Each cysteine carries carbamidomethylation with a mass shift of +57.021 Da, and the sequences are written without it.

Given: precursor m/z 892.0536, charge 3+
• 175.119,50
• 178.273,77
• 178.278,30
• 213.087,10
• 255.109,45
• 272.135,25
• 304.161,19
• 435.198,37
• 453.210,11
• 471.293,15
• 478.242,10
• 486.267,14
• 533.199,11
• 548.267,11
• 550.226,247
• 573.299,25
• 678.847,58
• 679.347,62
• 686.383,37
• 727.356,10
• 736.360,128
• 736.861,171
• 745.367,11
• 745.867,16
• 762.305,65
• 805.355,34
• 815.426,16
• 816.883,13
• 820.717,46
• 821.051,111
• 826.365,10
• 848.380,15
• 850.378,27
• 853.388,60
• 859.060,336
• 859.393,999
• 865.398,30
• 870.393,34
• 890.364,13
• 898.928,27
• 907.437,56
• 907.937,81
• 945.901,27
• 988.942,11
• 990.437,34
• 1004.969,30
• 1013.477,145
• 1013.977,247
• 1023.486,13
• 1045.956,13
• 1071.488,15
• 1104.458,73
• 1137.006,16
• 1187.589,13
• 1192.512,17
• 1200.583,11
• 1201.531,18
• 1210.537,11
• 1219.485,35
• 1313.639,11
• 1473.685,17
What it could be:
  DRYDPDQVDDREQQELSLS[Phospho]ER via the M+1 peak - moderate
  DRYDPDQVDDREQQELS[Phospho]LSER via the M+1 peak - very low
Source protein: DNA replication licensing factor MCM2 (MCM2, P29469)
Position in protein: 89-109
Measured neutral mass: 2673.139 Da (M+1 peak)
Interpreted peaks (best match):
y1	175.119
b2-NH3	255.109
b2	272.135
y2	304.161
b3	435.198
y4-H3PO4	486.267
b4-NH3	533.199
b4	550.226
y5-H3PO4	573.299
y11-H3PO4²⁺	678.847
y11-H3PO4²⁺ isotope	679.347
y6-H3PO4	686.383
y12-H3PO4²⁺	736.360
y12-H3PO4²⁺ isotope	736.861
b6	762.305
y7-H3PO4	815.426
prec-H3PO4³⁺	859.060
prec-H3PO4³⁺ isotope	859.393
b7	890.364
y15-H3PO4²⁺	907.437
y15-H3PO4²⁺ isotope	907.937
y17-H3PO4²⁺	1013.477
y17-H3PO4²⁺ isotope	1013.977
b9	1104.458
y19-H2O²⁺	1192.512
y10-H3PO4	1200.583
b10	1219.485

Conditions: Sample: Saccharomyces cerevisiae. Conditions of this sample: run type: fraction series; material: purified MCM2-7 double hexamer-Sld3/Sld7 protein complex; treatment: BS3 crosslinking; dose: 5 mM BS3; extract: tryptic peptides, size exclusion enriched crosslinked peptides; fraction: SEC fraction 9. The protease here was trypsin. Instrument of acquisition: Orbitrap Fusion Lumos.